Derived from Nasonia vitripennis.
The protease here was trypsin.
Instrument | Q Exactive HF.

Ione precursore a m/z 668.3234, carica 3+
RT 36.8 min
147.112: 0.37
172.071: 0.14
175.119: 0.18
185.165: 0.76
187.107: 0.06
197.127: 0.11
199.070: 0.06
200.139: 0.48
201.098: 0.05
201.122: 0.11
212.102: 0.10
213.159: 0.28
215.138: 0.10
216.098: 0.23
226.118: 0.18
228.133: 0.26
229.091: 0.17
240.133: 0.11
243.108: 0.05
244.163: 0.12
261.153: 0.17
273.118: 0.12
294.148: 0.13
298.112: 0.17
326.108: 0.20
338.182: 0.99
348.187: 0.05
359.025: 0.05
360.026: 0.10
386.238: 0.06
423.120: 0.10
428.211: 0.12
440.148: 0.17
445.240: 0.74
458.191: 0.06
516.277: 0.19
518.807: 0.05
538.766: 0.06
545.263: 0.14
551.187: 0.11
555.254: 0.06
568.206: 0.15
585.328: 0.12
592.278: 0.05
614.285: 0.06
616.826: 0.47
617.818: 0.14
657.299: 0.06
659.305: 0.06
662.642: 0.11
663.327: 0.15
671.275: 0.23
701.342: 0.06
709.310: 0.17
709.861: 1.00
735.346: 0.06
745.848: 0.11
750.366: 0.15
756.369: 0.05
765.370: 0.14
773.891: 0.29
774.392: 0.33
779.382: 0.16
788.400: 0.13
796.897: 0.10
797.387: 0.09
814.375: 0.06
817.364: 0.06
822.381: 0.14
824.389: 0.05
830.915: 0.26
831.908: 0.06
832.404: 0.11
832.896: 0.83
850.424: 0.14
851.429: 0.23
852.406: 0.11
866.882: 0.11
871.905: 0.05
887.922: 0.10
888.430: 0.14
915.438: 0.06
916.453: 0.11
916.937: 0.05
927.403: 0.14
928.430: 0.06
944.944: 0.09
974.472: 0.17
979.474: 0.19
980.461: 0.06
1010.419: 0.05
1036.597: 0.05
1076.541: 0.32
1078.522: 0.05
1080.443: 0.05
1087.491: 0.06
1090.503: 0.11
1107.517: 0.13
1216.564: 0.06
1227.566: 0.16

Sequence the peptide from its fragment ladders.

Taking the precursor at m/z 668.3234 with its charge of 3+, we get a neutral mass of 2001.948 Da.

With water plus a proton (19.018) as the starting point, the y ladder from the C-terminus reads:
y1 147.112: +128.094 = K
y2 261.153: +114.041 = N
y3 348.187: +87.034 = S
y4 445.240: +97.053 = P
y5 516.277: +71.037 = A
y7 750.366: +234.089 = a gap, perhaps A + Y, or F + S
y8 851.429: +101.063 = T
y9 979.474: +128.045 = Q
y10 1076.541: +97.067 = P
Remainder from the last y ion to MH+: 926.41 = an unresolved gap

The b series is read from the N-terminus and starts from a proton (1.007):
b ion 172.071: +171.064 = a gap, perhaps G + N
b ion 229.091: +57.020 = G
b ion 927.403: +698.312 = an unresolved gap

Result: [171.064 Da]G[698.312 Da]PQT[234.089 Da]APSNK, incomplete where a mass is shown.

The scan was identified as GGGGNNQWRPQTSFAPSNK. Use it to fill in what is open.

The gap of 171.064 is GGG, calculated 171.064.
The gap of 698.312 is NNQWR, calculated 698.325.
The gap of 234.089 is SF, calculated 234.100.
Total: 2001.941 Da calculated, 2001.948 Da from the precursor.

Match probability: 0.99
Explained peaks:
m/z 709.861: y12(2+)
m/z 445.240: y4
m/z 616.826: y11(2+)
m/z 147.112: y1
m/z 774.392: y13(2+) 13C
m/z 1076.541: y10
m/z 773.891: y13(2+)
m/z 830.915: y14(2+)
m/z 851.429: y8
m/z 326.108: b5-NH3
m/z 979.474: y9
m/z 516.277: y5
m/z 229.091: b4
m/z 261.153: y2
m/z 440.148: b6-NH3
m/z 750.366: y7
m/z 568.206: b7-NH3
m/z 765.370: y13-NH3(2+)
m/z 927.403: b9
m/z 888.430: y15(2+) 13C
m/z 172.071: b3
m/z 428.211: y4-NH3
m/z 662.642: precursor-NH3(3+)
m/z 916.453: y16(2+)
m/z 887.922: y15(2+)
m/z 944.944: y17(2+)
m/z 538.766: y10(2+)
m/z 701.342: y12-NH3(2+)
m/z 735.346: b14-H2O(2+)
m/z 201.098: a4
m/z 871.905: b17(2+)
m/z 348.187: y3